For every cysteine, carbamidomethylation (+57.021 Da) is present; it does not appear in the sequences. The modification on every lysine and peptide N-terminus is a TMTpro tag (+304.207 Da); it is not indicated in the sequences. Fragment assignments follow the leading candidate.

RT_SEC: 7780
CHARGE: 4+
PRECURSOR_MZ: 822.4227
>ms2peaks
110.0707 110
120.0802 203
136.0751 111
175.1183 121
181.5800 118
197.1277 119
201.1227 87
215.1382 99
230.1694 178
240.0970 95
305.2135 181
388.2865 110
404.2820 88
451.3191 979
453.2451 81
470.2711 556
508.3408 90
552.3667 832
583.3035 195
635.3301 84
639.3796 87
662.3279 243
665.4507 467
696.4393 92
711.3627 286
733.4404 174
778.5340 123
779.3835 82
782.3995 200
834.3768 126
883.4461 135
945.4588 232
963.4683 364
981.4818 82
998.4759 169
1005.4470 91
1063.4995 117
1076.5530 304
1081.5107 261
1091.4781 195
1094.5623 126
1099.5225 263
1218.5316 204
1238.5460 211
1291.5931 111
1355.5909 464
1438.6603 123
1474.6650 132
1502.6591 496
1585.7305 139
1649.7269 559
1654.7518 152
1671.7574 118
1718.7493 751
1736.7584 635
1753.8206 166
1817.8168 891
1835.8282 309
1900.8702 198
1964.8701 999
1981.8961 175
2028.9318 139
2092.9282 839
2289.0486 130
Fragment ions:
451.3191 y1
552.3667 y2
665.4507 y3
778.5340 y4
404.2820 b1
1218.5316 b7
1355.5909 b8
1502.6591 b9
1649.7269 b10
1736.7584 b11
1835.8282 b12
1964.8701 b13
2092.9282 b14
1291.5931 b8-CH4SO
1438.6603 b9-CH4SO
1585.7305 b10-CH4SO
1718.7493 b11-H2O
1817.8168 b12-H2O
1900.8702 b13-CH4SO
2028.9318 b14-CH4SO
2289.0486 b16-H2O
1474.6650 a9
197.1277 int IT-H2O
215.1382 int IT
110.0707 H immonium
120.0802 F immonium
136.0751 Y immonium
305.2135 tag ion
ID: VMYM[Oxidation]DEEHFFSVEQITAMLLTK, probability 0.50; alternatively VM[Oxidation]YMDEEHFFSVEQITAMLLTK, probability 0.45
Protein: Heat shock protein 105 kDa (Hsph1, Q61699); Protein positions: 103-124; Taxon: Mus musculus; Observed mass: 3285.662 Da

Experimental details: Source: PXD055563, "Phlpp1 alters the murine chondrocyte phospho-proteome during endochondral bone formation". Derived from Mus musculus. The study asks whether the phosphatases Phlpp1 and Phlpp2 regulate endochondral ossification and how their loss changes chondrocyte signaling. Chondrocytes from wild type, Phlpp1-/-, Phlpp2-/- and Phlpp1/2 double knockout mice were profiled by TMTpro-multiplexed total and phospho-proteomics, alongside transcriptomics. The sample: material: chondrocytes; extract: total protein (unenriched); fraction: 03. The proteins underwent trypsin digestion. The instrument used was Orbitrap Fusion Lumos.